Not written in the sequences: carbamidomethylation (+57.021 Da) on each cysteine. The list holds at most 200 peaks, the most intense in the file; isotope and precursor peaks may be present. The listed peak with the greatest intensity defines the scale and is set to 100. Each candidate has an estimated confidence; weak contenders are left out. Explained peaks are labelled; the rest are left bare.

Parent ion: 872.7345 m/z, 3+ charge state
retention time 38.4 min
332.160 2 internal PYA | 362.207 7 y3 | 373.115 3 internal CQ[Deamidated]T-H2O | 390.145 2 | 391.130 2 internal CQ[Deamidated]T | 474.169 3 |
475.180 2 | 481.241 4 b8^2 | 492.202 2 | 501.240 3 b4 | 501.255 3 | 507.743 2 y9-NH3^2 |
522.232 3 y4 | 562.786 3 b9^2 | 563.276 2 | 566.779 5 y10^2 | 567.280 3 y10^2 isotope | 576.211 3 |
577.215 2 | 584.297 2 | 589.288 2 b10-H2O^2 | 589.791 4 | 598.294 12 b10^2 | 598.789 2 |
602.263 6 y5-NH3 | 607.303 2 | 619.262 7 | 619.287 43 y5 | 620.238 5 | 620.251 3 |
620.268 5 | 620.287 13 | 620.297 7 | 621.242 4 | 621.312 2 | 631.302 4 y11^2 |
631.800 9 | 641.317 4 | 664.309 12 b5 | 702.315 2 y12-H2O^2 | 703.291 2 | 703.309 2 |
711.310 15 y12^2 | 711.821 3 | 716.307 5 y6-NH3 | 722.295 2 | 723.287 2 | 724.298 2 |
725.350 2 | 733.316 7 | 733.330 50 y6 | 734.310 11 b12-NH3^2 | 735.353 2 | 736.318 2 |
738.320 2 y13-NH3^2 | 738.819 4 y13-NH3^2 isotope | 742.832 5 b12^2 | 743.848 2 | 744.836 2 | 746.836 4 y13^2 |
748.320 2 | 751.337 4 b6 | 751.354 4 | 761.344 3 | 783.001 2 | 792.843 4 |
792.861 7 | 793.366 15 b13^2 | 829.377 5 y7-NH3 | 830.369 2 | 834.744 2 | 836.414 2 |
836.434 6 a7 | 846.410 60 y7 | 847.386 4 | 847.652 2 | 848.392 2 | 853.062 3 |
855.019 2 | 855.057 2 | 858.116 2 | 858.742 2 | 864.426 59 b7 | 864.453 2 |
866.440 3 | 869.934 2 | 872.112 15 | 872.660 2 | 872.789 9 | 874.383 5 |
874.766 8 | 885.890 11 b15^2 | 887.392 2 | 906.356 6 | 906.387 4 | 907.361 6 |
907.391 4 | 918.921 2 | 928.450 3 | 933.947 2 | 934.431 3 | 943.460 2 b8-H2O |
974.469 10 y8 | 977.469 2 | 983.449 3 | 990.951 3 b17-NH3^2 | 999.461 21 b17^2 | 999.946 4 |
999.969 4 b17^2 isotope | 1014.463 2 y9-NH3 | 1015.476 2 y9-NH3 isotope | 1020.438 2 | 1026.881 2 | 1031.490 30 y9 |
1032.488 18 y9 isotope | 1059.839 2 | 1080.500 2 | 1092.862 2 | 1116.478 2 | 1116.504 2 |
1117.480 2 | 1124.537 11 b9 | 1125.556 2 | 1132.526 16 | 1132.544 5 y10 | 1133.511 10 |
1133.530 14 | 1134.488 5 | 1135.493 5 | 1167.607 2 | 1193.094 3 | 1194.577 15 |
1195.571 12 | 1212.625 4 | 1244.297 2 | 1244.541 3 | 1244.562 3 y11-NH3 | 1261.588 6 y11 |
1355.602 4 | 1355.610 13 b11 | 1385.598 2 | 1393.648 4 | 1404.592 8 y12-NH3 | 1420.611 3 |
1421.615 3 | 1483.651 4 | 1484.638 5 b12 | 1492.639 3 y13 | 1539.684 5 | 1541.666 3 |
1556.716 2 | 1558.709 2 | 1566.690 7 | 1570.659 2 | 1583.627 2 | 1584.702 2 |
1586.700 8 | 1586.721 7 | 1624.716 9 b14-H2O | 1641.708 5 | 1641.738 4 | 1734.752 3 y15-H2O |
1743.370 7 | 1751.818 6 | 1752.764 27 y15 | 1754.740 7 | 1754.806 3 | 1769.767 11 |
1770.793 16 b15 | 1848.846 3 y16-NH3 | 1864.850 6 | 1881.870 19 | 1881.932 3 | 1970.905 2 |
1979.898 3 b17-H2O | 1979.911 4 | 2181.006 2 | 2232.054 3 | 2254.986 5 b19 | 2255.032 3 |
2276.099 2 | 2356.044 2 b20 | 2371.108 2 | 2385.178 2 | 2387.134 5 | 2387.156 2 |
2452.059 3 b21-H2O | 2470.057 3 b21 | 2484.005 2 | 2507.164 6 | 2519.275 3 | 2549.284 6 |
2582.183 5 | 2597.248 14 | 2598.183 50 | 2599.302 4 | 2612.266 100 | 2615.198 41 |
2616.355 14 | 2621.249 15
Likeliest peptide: SLYHYSIPYACQ[Deamidated]TGQINPCTNK (confident, 99%)
Elemental formula: C114H170N30O37S2 | Bonds covered: 18 of 21 | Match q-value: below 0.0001 | Protein match: Uncharacterized protein (D1632_17050, A0A3M7L5L1) | Organism: Chryseobacterium nematophagum | Residues the ladder does not order: S1-H4

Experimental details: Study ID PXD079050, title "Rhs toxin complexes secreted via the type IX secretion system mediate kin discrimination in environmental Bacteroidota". The sample was sourced from Chryseobacterium nematophagum. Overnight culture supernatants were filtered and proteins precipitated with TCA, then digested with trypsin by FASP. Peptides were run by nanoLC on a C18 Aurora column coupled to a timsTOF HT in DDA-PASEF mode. enzyme=trypsin. The mass spectrometer used for acquisition was timsTOF HT.